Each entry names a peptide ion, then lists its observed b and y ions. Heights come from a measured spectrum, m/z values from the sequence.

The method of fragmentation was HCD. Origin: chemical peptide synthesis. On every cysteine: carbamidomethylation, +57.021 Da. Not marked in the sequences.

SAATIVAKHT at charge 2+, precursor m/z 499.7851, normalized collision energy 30
120.066 559 y1+
159.076 999 b2+
230.114 629 b3+
257.124 679 y2+
331.161 509 b4+
385.232 480 y7++
420.751 779 y8++
456.257 509 y4+
555.325 989 y5+
668.409 579 y6+
769.457 529 y7+
840.494 340 y8+

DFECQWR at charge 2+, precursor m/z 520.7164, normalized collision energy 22
175.119 220 y1+
263.103 669 b2+
325.147 40 y4++
361.198 290 y2+
389.669 270 y5++
392.145 250 b3+
463.203 160 y6++
489.257 240 y3+
552.176 50 b4+
649.287 739 y4+
680.234 40 b5+
778.330 999 y5+
866.314 40 b6+

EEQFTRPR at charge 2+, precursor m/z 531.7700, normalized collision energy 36
175.119 400 y1+
259.092 210 b2+
265.164 50 y4++
272.172 999 y2+
338.698 140 y5++
387.151 190 b3+
402.727 869 y6++
428.273 70 y3+
467.249 729 y7++
529.320 240 y4+
534.219 30 b4+
676.389 260 y5+
791.368 190 b6+
804.448 170 y6+
888.421 110 b7+

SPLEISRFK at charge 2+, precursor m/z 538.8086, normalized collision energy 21
147.113 70 y1+
185.092 350 b2+
294.181 290 y2+
298.176 410 b3+
427.219 719 b4+
446.766 799 y7++
450.282 80 y3+
495.293 869 y8++
537.314 919 y4+
540.303 450 b5+
650.398 999 y5+
779.441 959 y6+
783.436 230 b7+
892.525 559 y7+
930.504 310 b8+

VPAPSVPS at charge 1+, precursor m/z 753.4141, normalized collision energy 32
197.128 300 b2+
203.103 470 y2+
268.166 290 b3+
302.171 999 y3+
365.218 260 b4+
389.203 140 y4+
452.250 609 b5+
486.256 989 y5+
551.319 559 b6+
557.293 150 y6+
648.372 20 b7+
654.346 360 y7+

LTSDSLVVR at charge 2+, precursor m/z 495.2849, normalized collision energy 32
175.119 180 y1+
215.139 190 b2+
274.187 50 y2+
373.256 100 y3+
486.340 70 y4+
573.372 320 y5+
688.399 170 y6+
775.431 999 y7+
876.479 400 y8+

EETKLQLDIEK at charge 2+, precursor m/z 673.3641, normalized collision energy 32
147.113 599 y1+
259.092 340 b2+
276.155 500 y2+
360.140 90 b3+
389.239 500 y3+
479.248 30 b8++
488.235 70 b4+
493.798 250 y8++
504.266 340 y4+
544.322 559 y9++
601.319 200 b5+
608.843 90 y10++
617.350 420 y5+
729.378 160 b6+
745.409 509 y6+
842.462 70 b7+
858.493 999 y7+
957.489 260 b8+
986.588 230 y8+
1070.573 60 b9+
1087.636 240 y9+
1199.615 50 b10+
1216.678 10 y10+